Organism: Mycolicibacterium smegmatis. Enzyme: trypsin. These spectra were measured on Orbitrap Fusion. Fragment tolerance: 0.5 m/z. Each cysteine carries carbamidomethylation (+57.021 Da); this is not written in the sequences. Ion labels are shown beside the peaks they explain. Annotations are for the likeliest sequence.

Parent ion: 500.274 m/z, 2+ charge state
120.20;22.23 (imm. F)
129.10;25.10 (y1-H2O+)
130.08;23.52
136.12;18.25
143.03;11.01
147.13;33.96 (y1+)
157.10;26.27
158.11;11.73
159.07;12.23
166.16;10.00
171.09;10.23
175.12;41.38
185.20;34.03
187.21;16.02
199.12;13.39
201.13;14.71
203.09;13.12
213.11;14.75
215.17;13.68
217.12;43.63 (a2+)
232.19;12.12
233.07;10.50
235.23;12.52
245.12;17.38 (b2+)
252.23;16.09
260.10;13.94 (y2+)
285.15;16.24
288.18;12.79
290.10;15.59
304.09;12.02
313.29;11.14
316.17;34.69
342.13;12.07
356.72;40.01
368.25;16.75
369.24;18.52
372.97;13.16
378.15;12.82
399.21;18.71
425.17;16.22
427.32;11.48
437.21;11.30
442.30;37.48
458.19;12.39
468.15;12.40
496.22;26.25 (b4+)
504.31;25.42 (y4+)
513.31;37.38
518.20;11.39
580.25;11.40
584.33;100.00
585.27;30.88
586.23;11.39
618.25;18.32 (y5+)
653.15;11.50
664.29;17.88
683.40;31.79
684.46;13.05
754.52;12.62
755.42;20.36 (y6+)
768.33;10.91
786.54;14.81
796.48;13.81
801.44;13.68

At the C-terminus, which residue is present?
It is lysine (K).

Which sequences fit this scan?
PFHNPFIK
Certainty: confident, 99%

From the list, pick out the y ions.
y1, y2, y4, y5 and y6.